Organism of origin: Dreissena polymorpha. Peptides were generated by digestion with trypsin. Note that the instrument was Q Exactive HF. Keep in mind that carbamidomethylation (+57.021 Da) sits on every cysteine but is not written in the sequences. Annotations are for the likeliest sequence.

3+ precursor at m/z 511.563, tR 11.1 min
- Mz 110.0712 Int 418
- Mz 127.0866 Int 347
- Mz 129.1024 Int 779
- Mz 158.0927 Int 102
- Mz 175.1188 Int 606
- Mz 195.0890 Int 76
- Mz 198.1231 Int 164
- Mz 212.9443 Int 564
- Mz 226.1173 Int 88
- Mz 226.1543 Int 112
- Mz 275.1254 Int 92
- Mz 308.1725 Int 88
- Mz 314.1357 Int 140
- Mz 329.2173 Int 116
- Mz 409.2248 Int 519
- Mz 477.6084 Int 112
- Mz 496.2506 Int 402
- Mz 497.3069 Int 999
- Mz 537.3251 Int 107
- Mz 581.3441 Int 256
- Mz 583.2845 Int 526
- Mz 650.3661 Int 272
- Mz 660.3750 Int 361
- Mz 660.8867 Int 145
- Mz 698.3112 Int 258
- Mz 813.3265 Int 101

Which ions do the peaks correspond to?
y_1 +R (175.12) | y_3 +AY (409.22) | y_4 +S (496.25) | y_5 +S (583.28) | y_6 +D (698.31) | y_7 +D (813.33) | b_3 +LGH (308.17) | y_1-NH3 (158.09) | immonium H (110.07)

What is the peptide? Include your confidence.
LGHHSTSDDSSAYR
How sure: near certain, 99%